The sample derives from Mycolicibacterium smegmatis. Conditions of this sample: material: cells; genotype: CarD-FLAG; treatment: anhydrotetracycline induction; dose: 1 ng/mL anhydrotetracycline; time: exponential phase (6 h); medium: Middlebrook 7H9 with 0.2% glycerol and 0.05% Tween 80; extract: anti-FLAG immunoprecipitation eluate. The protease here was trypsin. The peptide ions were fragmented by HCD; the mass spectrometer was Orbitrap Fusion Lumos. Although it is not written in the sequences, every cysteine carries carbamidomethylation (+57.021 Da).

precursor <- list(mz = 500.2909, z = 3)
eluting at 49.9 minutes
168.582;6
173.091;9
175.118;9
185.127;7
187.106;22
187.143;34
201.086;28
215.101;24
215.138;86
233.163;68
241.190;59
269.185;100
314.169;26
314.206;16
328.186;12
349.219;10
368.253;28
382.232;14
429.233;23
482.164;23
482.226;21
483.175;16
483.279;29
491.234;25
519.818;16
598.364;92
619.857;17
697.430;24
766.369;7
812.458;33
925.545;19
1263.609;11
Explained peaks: {"y1": 175.118, "a2": 233.163, "internal-LAE": 314.169, "internal-LDV": 328.186, "y6 2+": 349.219, "y9 2+": 519.818, "y5": 598.364, "y11 2+": 619.857, "y6": 697.430, "y7": 812.458, "y8": 925.545}
Matches:
1) FLAELLDVPTPKR (prob. 0.99)
Mods: none
Theoretical neutral mass: 1497.8555 Da
Bonds covered: 7 of 12
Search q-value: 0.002
Precursor neutral mass: 1497.851 Da